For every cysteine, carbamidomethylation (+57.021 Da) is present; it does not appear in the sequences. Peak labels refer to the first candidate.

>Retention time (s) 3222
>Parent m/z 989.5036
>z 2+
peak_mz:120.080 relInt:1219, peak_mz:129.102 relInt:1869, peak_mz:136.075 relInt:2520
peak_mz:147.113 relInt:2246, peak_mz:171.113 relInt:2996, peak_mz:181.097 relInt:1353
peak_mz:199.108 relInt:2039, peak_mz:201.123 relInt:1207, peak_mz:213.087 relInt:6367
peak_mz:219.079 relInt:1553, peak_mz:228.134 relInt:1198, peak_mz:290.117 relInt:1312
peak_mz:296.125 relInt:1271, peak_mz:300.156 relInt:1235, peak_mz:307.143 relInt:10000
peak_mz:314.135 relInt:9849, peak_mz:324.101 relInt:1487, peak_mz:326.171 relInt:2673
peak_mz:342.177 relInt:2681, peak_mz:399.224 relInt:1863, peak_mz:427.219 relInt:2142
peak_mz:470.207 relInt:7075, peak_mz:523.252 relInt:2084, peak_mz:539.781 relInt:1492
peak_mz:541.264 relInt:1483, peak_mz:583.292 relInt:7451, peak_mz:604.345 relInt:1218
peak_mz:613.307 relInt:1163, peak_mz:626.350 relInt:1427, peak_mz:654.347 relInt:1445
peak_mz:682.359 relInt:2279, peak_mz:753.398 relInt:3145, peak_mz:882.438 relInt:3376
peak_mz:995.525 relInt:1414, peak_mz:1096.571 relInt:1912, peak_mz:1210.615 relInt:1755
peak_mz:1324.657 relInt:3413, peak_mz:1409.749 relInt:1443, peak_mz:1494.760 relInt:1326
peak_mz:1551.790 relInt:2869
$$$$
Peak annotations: 129.102: y1-H2O; 136.075: Y immonium; 147.113: y1; 171.113: a2; 181.097: b2-H2O; 199.108: b2; 213.087: PD internal; 228.134: IN internal; 290.117: y2-NH3; 296.125: b3-H2O; 300.156: EAV internal; 307.143: y2; 314.135: b3; 324.101: YC internal; 326.171: PDL internal; 342.177: INN internal; 399.224: a4; 427.219: b4; 470.207: y3; 523.252: b6-H2O; 539.781: y9-H2O^2; 541.264: b6; 583.292: y4; 626.350: a7; 654.347: b7; 682.359: y5; 753.398: y6; 882.438: b9; 995.525: y8; 1096.571: b11; 1210.615: y10; 1324.657: y11; 1494.760: y13; 1551.790: y14
Shortlist:
1) TPDLGGINNTIEAVLYCK | secure
PTMs: only the fixed ones; Formula: C86H140N22O29S; Precursor mass error: +2.5 ppm; Bonds covered: 16 of 17; Measured neutral mass: 1976.993 Da

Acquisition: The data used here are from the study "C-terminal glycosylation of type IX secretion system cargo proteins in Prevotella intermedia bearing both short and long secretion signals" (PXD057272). Source organism: Prevotella intermedia ATCC 25611 = DSM 20706. Sample details: strain: ATCC 25611; medium: brain-heart infusion and tryptic soy broth with hemin, vitamin K and cysteine; time: 24 h growth. Digested with trypsin. Note that the instrument was Orbitrap Fusion Lumos.